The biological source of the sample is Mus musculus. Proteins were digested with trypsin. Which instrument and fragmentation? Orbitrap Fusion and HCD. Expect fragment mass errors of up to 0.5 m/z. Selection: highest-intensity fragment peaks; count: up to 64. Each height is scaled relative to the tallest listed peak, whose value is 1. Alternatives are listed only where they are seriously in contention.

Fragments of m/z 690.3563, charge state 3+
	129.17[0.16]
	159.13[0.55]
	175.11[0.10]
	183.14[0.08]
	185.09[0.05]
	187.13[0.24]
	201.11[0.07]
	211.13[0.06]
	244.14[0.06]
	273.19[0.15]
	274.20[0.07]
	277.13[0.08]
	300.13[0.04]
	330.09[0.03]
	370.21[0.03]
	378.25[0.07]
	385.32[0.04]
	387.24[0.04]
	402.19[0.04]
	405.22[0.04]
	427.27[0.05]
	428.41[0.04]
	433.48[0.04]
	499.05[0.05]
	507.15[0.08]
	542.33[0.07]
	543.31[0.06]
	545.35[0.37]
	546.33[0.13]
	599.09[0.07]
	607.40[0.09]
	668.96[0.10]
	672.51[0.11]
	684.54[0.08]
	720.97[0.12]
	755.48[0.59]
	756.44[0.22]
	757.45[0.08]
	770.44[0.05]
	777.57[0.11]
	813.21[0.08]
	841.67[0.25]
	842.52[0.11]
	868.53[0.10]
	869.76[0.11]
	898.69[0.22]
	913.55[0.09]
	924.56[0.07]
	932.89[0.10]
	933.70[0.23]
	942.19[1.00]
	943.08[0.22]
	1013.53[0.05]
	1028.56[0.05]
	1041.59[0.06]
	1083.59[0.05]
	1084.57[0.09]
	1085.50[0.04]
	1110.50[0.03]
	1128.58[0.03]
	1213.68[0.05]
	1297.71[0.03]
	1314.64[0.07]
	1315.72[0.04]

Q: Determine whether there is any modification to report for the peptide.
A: No, none to report.

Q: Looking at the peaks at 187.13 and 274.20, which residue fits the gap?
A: The interval measures 87.07 and matches serine (S), residue mass 87.03.

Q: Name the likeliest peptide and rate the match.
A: {"SVSNGALRQDQGTPLPAMAR": "very high"}

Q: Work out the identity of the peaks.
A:
a2 159.13
y1 175.11
b2 187.13
y5++ 273.19
b3 274.20
b4-H2O 370.21
y7++ 378.25
b5-H2O 427.27
y5 545.35
y5 13C 546.33
b12++ 607.40
precursor-H2O+++ 684.54
y13++ 720.97
y7 755.48
y7 13C 756.44
y14++ 777.57
y15++ 813.21
y16++ 841.67
y17++ 898.69
y9 or b9 913.55
y18++ 942.19
b10 1028.56
y10 1041.59
b12 1213.68
b13-NH3 1297.71
b13 1314.64
b13 13C 1315.72